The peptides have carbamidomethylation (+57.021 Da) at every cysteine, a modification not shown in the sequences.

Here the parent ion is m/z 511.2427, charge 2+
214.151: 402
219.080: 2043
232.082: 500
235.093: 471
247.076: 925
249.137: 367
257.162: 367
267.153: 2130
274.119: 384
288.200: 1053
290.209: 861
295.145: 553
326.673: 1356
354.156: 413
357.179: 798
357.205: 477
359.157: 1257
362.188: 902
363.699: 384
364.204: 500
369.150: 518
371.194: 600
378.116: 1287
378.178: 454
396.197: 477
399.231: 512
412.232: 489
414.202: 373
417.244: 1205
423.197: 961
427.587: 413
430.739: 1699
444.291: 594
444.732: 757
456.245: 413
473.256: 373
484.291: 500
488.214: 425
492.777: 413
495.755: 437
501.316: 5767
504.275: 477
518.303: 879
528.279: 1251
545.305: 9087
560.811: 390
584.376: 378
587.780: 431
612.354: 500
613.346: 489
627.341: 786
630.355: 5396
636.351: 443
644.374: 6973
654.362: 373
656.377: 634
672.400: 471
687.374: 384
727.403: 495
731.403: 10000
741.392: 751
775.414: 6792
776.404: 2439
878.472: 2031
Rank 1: DMMVQELR, probability 99%
Calculated monoisotopic mass: 1020.4732 Da | Bond coverage: 5 of 7 | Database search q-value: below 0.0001 | Residues the ladder does not order: D1-M2, L7-R8
Assigned peaks:
219.080 → a2
247.076 → b2
288.200 → y2
357.179 → int(VQE)
371.194 → int(QEL)
378.116 → b3
399.231 → y3-H2O
417.244 → y3
444.732 → y7-H2O++
528.279 → y4-NH3
545.305 → y4
627.341 → y5-NH3
644.374 → y5
775.414 → y6

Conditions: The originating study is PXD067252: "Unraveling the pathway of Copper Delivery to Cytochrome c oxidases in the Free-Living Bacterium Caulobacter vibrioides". The sample comes from Caulobacter vibrioides NA1000. Recorded for this sample: strain: NA1000; material: whole cells. Proteins were cut into peptides with trypsin. What were the spectra measured on? timsTOF Pro.